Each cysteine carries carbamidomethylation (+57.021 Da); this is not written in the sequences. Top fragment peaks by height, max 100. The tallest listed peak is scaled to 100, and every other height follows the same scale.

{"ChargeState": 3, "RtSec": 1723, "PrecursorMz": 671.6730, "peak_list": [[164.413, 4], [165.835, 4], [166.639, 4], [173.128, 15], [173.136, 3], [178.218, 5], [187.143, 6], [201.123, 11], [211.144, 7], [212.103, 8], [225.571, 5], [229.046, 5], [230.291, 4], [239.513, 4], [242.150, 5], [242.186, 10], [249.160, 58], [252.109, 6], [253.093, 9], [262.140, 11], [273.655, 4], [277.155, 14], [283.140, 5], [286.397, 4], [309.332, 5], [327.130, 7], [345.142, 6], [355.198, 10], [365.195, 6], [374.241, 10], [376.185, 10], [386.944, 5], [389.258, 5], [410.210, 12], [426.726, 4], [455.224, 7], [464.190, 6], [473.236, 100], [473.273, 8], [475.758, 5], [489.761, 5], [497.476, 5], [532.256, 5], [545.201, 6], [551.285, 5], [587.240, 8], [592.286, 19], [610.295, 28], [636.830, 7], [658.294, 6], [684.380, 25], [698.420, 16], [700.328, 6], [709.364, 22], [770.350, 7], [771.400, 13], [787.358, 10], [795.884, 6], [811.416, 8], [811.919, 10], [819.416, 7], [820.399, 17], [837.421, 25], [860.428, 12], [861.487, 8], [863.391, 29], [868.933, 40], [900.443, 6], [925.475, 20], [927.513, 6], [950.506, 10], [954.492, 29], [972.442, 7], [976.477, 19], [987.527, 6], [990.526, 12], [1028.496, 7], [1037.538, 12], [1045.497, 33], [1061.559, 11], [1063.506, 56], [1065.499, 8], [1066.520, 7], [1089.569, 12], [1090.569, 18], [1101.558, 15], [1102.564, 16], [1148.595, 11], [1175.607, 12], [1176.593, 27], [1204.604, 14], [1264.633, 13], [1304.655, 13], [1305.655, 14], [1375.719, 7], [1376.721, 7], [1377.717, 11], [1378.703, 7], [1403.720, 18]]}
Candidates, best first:
* YLDAREDLSIQVHPNDK | 99%
Elemental formula: C87H137N25O30
Precursor mass error: +0.4 ppm
Bond coverage: 12 of 16
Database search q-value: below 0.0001
Source protein: Phosphohexomutase (Fjoh_0266, A5FNC2)
Protein positions: 93-109
Taxon: Flavobacterium johnsoniae
Precursor neutral mass: 2011.997 Da
Order not fixed by the main ion series: A4-D7, D16-K17
Explained peaks: 262.140 = y2, 376.185 = y3, 473.236 = y4, 610.295 = y5, 709.364 = y6, 837.421 = y7, 950.506 = y8, 475.758 = y8²⁺, 1037.538 = y9, 811.416 = y14²⁺, 868.933 = y15²⁺, 925.475 = y16²⁺, 277.155 = b2, 863.391 = b7, 976.477 = b8, 1063.506 = b9, 532.256 = b9²⁺, 1176.593 = b10, 1304.655 = b11, 1403.720 = b12, 819.416 = b14²⁺, 455.224 = y4-H2O, 592.286 = y5-H2O, 820.399 = y7-NH3, 410.210 = y7-H2O²⁺, 860.428 = y15-NH3²⁺, 1045.497 = b9-H2O, 249.160 = a2, 1148.595 = a10, 1375.719 = a12, 173.128 = LS-CO internal, 201.123 = LS internal, 212.103 = PN internal, 242.150 = IQ internal, 327.130 = PND internal, 365.195 = QVH internal, 464.190 = HPND internal, 811.919 = y14²⁺ 13C, 1305.655 = b11 13C, 1376.721 = a12 13C, 1377.717 = a12 13C2
Another precursor seems to contribute: APNAEYPNIINK/2 at m/z 672.35, with 283.140 = b3, 374.241 = y3, 698.420 = y6, 861.487 = y7, 990.526 = y8, 1061.559 = y9, 1175.607 = y10

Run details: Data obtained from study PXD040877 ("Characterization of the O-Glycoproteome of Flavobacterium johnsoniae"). This sample is of Flavobacterium johnsoniae UW101 origin. Sample conditions: strain: UW101; extract: SDS-PAGE gel bands, trypsin digest. Peptides were produced with trypsin as the protease. Data acquired on Orbitrap Fusion Lumos.